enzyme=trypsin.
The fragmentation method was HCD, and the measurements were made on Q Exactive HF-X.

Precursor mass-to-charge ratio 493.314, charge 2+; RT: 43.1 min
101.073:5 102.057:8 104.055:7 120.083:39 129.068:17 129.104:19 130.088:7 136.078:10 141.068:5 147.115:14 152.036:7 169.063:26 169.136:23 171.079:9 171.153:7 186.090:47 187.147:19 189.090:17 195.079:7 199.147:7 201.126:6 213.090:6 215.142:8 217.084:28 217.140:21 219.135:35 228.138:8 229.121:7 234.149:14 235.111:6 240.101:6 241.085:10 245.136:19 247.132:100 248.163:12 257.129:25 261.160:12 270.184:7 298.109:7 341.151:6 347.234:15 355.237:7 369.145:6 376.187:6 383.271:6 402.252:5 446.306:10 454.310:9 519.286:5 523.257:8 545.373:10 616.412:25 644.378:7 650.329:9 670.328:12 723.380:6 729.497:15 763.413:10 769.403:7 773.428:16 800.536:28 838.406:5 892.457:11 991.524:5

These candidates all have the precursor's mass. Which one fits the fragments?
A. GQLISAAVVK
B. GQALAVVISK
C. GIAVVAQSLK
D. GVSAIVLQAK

Selected: B, GQALAVVISK. Per candidate, the matched b and y ions number 3 for A, 10 for B, 2 for C and 1 for D.

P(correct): 99%
Peak identities:
m/z 101.073: imm. Q
m/z 129.104: y1-H2O
m/z 130.088: y1-NH3
m/z 147.115: y1
m/z 169.063: b2-NH3
m/z 186.090: b2
m/z 234.149: y2
m/z 240.101: b3-NH3
m/z 257.129: b3
m/z 270.184: int AVV
m/z 347.234: y3
m/z 355.237: int ALAV
m/z 383.271: int LAVV
m/z 446.306: y4
m/z 545.373: y5
m/z 616.412: y6
m/z 729.497: y7
m/z 800.536: y8
Likely interfering peptide: TDVFFDNK, 2+, precursor 493.24. Ions: b2 217.084, y2 261.160, y3 376.187, y4 523.257, y5 670.328, y6 769.403